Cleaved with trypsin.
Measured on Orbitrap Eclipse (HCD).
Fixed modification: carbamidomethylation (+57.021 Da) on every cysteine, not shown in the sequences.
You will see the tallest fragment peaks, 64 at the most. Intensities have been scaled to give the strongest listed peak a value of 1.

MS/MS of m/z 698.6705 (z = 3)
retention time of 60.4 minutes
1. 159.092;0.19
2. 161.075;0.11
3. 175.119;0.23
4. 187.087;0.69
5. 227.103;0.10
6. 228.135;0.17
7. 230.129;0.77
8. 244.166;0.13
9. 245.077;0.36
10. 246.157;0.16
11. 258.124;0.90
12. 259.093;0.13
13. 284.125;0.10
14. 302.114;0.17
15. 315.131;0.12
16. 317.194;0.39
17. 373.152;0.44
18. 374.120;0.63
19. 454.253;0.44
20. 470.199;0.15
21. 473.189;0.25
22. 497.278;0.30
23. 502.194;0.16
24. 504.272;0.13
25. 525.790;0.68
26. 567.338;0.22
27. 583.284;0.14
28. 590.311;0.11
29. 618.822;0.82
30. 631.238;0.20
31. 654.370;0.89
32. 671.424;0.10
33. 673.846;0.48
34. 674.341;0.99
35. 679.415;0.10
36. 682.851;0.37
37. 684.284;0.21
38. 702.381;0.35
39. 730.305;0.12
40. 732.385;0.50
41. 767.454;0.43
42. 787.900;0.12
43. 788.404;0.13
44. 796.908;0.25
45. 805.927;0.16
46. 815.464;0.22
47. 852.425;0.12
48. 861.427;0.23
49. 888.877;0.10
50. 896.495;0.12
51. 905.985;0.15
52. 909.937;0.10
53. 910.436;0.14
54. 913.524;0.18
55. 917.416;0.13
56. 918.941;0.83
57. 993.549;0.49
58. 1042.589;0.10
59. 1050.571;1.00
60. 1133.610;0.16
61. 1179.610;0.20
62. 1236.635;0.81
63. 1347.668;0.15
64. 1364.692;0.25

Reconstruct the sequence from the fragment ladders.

The precursor ion (m/z 698.6705, charge 3+) has a neutral mass of 2092.990 Da.

Reading the y ions from the C-terminus, with water plus a proton (19.018) as the start:
y1 175.119: +156.101 = R
y2 246.157: +71.038 = A
y3 317.194: +71.037 = A
y4 454.253: +137.059 = H
y5 567.338: +113.085 = L/I
y6 654.370: +87.032 = S
y7 767.454: +113.084 = L/I
y8 896.495: +129.041 = E
y9 993.549: +97.054 = P
y10 1050.571: +57.022 = G
y11 1179.610: +129.039 = E
y12 1236.635: +57.025 = G
y13 1364.692: +128.057 = Q
End of the y ladder to MH+: 729.30 = an open gap

b series (read from the N-terminus; start 1.007, a proton):
b2 258.124: +257.117 = a gap consistent with A + W, or E + Q
b3 373.152: +115.028 = D
b4 502.194: +129.042 = E
b5 631.238: +129.044 = E
b6 730.305: +99.067 = V

Together the steps give [257.117]DEEVQGEGPELSLHAAR, with each open stretch written as its mass. I and L are not distinguished.

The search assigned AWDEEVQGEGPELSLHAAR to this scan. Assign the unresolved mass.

257.117 Da is AW, whose residues add up to 257.116.
Calculated mass 2092.981 Da; observed 2092.990 Da.

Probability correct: 0.99
Peaks accounted for: 175.12 (y1); 246.16 (y2); 317.19 (y3); 454.25 (y4); 567.34 (y5); 654.37 (y6); 767.45 (y7); 896.50 (y8); 993.55 (y9); 497.28 (y9++); 1050.57 (y10); 525.79 (y10++); 1179.61 (y11); 590.31 (y11++); 1236.64 (y12); 618.82 (y12++); 1364.69 (y13); 682.85 (y13++); 732.39 (y14++); 796.91 (y15++); 861.43 (y16++); 918.94 (y17++); 258.12 (b2); 373.15 (b3); 502.19 (b4); 631.24 (b5); 730.31 (b6); 1347.67 (y13-NH3); 673.85 (y13-H2O++); 674.34 (y13-NH3++); 787.90 (y15-H2O++); 852.43 (y16-H2O++); 909.94 (y17-H2O++); 910.44 (y17-NH3++); 230.13 (a2); 227.10 (internal PE); 228.14 (internal VQ); 245.08 (internal DE); 259.09 (internal EE); 284.13 (internal EGP); 302.11 (internal WD); 315.13 (internal QGE); 374.12 (internal DEE); 473.19 (internal DEEV); 159.09 (immonium W); 788.40 (y15-H2O++ M+1)